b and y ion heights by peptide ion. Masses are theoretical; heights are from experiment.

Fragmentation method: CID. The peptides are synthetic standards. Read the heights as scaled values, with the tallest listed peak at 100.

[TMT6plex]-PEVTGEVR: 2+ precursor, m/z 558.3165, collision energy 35
175.1190 9 y1+
230.6293 7 y4++
274.1874 80 y2+
456.2656 18 b2+
460.2514 2 y4+
656.3817 6 b4+
660.3675 12 y6+
713.4031 6 b5+
789.4101 1 y7+
842.4457 100 b6+
941.5141 13 b7+

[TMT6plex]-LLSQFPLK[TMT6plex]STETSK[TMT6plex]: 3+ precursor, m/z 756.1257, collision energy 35
343.2543 33 b1+
376.2757 10 y1+
456.3383 26 b2+
463.3078 12 y2+
543.3704 16 b3+
564.3555 36 y3+
619.8715 28 y7++
671.4290 35 b4+
676.4135 4 y8++
693.3980 92 y4+
724.9399 100 y9++
736.9657 12 b9++
794.4457 17 y5+
798.4741 56 y10++
818.4974 45 b5+
852.0108 59 b11++
862.5034 13 y11++
881.4777 41 y6+
902.5347 7 b12++
906.0194 48 y12++
915.5501 2 b6+
962.5614 54 y13++
1028.6342 8 b7+
1238.7356 5 y7+
1351.8197 2 y8+
1385.8921 1 b8+
1448.8724 9 y9+
1595.9409 2 y10+

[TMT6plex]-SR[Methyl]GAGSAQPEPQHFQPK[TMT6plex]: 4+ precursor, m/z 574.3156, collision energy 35
244.1631 1 b2++
301.1972 1 y3++
317.2022 1 b1+
370.8801 1 y7+++
374.7314 1 y4++
376.2757 12 y1+
380.2192 2 b6++
413.8943 2 y8+++
415.7377 4 b7++
443.2608 22 y5++
446.2452 5 y9+++
473.3285 96 y2+
479.7670 36 b8++
487.3190 3 b2+
488.9314 3 y10+++
507.2901 21 y6++
512.6105 6 y11+++
516.2690 84 b13+++
528.2934 6 b9++
541.6212 9 y12+++
544.3405 4 b3+
555.8165 38 y7++
560.6283 7 y13+++
565.2918 53 b14+++
584.3073 23 y14+++
592.8147 74 b10++
601.3871 18 y3+
603.3145 3 y15+++
607.9780 91 b15+++
615.3776 2 b4+
620.3378 2 y8++
640.3289 2 b16+++
641.3411 5 b11++
660.0201 2 y16+++
668.8642 20 y9++
672.3990 1 b5+
705.3704 100 b12++
732.8935 2 y10++
748.4555 31 y4+
759.4311 2 b6+
768.4120 2 y11++
773.8998 23 b13++
811.9280 1 y12++
830.4682 3 b7+
847.4340 4 b14++
885.5144 5 y5+
911.4633 2 b15++
958.5267 15 b8+
959.9897 7 b16++
1184.6221 2 b10+

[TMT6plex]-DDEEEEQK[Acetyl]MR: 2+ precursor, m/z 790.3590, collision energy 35
306.1594 4 y2+
345.1971 40 b1+
460.2241 100 b2+
476.2650 8 y3+
560.7506 8 y8++
589.2667 35 b3+
604.3235 42 y4+
637.7829 30 b8++
703.3032 4 b9++
718.3093 42 b4+
733.3661 30 y5+
847.3519 42 b5+
862.4088 22 y6+
976.3945 42 b6+
991.4513 14 y7+
1104.4530 39 b7+
1120.4939 24 y8+
1235.5209 8 y9+
1274.5586 10 b8+
1405.5990 8 b9+

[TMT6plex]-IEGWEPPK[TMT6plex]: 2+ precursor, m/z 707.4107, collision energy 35
343.2543 14 b1+
376.2757 40 y1+
472.2969 22 b2+
473.3285 13 y2+
529.3184 11 b3+
536.2872 2 y7++
570.3813 95 y3+
715.3976 15 b4+
844.4402 100 b5+
885.5032 4 y5+
941.4930 6 b6+
942.5247 18 y6+
1071.5673 15 y7+

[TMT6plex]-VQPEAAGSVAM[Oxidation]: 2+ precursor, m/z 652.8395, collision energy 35
237.0903 34 y2+
329.2386 5 b1+
336.1588 10 y3+
423.1908 5 y4+
457.2972 20 b2+
480.2122 22 y5+
551.2494 20 y6+
622.2865 17 y7+
683.3926 7 b4+
754.4297 27 b5+
825.4668 34 b6+
848.3818 15 y9+
882.4882 10 b7+
969.5203 22 b8+
976.4404 7 y10+
1068.5887 100 b9+
1139.6259 51 b10+

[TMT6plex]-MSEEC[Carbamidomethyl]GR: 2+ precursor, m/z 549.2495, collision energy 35
175.1190 11 y1+
232.1404 3 y2+
325.6318 2 y5++
361.2107 23 b1+
369.1478 3 y6++
392.1711 70 y3+
448.2427 24 b2+
521.2137 84 y4+
577.2853 64 b3+
650.2562 15 y5+
706.3279 100 b4+
737.2883 48 y6+
866.3586 24 b5+
923.3800 34 b6+